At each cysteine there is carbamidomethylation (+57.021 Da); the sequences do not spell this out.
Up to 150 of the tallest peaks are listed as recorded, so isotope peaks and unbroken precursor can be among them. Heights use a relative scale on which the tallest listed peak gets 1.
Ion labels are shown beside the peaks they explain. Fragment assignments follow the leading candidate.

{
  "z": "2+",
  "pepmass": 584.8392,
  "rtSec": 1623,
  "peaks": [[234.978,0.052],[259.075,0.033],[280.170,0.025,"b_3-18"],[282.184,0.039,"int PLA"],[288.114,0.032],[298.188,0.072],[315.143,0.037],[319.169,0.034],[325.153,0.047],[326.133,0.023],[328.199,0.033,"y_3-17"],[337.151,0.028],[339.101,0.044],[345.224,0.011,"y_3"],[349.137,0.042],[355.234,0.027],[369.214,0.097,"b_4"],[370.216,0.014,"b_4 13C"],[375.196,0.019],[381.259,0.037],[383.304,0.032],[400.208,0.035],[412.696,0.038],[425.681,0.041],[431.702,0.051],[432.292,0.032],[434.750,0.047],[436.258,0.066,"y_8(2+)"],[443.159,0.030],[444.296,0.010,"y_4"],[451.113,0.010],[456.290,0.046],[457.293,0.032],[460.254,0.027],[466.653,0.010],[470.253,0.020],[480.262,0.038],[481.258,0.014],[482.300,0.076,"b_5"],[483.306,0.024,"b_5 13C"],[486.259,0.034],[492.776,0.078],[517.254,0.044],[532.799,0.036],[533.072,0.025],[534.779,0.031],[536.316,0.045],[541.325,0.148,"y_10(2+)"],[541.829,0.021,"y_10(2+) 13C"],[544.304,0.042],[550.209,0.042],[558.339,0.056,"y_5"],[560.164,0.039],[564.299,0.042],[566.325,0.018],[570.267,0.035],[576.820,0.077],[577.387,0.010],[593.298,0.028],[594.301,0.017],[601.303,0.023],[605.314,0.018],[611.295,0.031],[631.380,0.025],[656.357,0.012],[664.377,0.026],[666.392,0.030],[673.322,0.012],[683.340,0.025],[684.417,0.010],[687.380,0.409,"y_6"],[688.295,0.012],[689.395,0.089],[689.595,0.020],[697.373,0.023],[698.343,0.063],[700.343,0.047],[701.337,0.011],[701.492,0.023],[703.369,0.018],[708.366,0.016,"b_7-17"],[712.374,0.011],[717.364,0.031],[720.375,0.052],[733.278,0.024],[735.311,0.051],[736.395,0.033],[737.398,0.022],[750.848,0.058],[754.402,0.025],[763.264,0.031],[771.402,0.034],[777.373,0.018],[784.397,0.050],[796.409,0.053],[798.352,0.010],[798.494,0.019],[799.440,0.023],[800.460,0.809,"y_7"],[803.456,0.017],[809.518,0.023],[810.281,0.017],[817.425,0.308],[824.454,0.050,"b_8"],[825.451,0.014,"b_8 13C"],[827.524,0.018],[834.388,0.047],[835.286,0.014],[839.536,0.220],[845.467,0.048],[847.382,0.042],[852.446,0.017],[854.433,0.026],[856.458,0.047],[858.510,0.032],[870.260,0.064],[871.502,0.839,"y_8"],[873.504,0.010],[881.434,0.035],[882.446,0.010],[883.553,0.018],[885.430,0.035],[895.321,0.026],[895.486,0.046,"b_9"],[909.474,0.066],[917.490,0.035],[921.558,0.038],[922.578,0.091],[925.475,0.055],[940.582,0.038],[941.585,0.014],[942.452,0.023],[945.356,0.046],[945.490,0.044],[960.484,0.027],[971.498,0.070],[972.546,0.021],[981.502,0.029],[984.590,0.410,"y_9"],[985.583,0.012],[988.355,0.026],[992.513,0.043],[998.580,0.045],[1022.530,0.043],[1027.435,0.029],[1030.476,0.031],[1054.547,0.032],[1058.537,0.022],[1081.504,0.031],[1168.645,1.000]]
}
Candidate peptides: {"SPLALENVAVR": "near certain"}
Modifications: none; Formula: C51H89N15O16; Precursor error: +2.3 ppm

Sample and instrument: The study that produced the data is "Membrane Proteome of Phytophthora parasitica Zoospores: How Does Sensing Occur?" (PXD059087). The sample was prepared from Phytophthora nicotianae. The sample: material: zoospore cell body membrane fraction; time: zoospore stage; medium: V8 liquid medium, then 2% water agar for 7 days, zoospores released in water; extract: membrane-enriched (Mem-PER), SDS-PAGE gel band in-gel tryptic digest. The digesting enzyme was trypsin. The instrument in this experiment was timsTOF Pro.